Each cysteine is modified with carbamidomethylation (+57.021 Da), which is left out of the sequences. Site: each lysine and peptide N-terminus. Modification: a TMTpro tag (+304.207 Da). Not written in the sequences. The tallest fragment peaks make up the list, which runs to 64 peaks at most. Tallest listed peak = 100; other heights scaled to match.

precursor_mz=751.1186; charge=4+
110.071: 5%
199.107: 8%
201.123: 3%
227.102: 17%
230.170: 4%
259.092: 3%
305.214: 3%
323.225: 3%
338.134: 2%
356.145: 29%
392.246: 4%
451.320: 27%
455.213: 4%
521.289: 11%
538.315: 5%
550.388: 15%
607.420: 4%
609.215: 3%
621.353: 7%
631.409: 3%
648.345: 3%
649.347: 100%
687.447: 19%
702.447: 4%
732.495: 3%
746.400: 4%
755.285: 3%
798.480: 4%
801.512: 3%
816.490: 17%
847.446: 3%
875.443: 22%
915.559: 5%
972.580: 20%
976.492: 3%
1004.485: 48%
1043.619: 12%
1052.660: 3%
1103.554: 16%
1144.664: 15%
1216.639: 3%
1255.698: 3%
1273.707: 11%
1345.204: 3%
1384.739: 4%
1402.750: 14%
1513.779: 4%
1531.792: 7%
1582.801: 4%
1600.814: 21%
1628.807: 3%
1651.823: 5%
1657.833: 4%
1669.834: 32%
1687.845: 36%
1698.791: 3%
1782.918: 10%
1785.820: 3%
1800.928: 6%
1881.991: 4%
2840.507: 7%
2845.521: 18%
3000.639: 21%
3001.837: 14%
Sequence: SEQPEEVLSS(+79.97)EEETAGVEHVK
Confidence: more likely than not
Other possibilities: SEQPEEVLS(+79.97)SEEETAGVEHVK, less likely
Localization is not certain.
From protein: Receptor-type tyrosine-protein phosphatase N2 (Ptprn2, Q63475)
Residues: 416-436
Fragment matches (top candidate):
110.071: 5% = immonium H
199.107: 8% = internal PE-CO
201.123: 3% = internal LS
227.102: 17% = internal PE
230.170: 4% = unknown
259.092: 3% = internal EE
305.214: 3% = whole tag
323.225: 3% = unknown
338.134: 2% = internal PEE-H2O
356.145: 29% = internal PEE
392.246: 4% = b1
451.320: 27% = y1
455.213: 4% = internal PEEV
521.289: 11% = b2
538.315: 5% = unknown
550.388: 15% = y2
607.420: 4% = unknown
609.215: 3% = unknown
621.353: 7% = a3
631.409: 3% = unknown
648.345: 3% = unknown
649.347: 100% = b3
687.447: 19% = y3
702.447: 4% = unknown
732.495: 3% = unknown
746.400: 4% = b4
755.285: 3% = unknown
798.480: 4% = y4-H2O
801.512: 3% = unknown
816.490: 17% = y4
847.446: 3% = a5
875.443: 22% = b5
915.559: 5% = y5
972.580: 20% = y6
976.492: 3% = a6
1004.485: 48% = b6
1043.619: 12% = y7
1052.660: 3% = unknown
1103.554: 16% = b7
1144.664: 15% = y8
1216.639: 3% = b8
1255.698: 3% = y9-H2O
1273.707: 11% = y9
1345.204: 3% = unknown
1384.739: 4% = y10-H2O
1402.750: 14% = y10
1513.779: 4% = y11-H2O
1531.792: 7% = y11
1582.801: 4% = unknown
1600.814: 21% = y12-H3PO4
1628.807: 3% = unknown
1651.823: 5% = unknown
1657.833: 4% = unknown
1669.834: 32% = unknown
1687.845: 36% = y13-H3PO4
1698.791: 3% = y12
1782.918: 10% = unknown
1785.820: 3% = y13
1800.928: 6% = y14-H3PO4
1881.991: 4% = unknown
2840.507: 7% = unknown
2845.521: 18% = unknown
3000.639: 21% = unknown
3001.837: 14% = unknown

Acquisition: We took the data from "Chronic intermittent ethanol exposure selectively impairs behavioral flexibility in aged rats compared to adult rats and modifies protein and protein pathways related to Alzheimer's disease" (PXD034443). Origin (species): Rattus norvegicus. Experimental condition: material: hippocampus; time: young adult (8 weeks old at start); tmt mix: ethanol gavage and water gavage rats; fraction: 24. The sample was digested using trypsin. Source instrument: Q Exactive HF.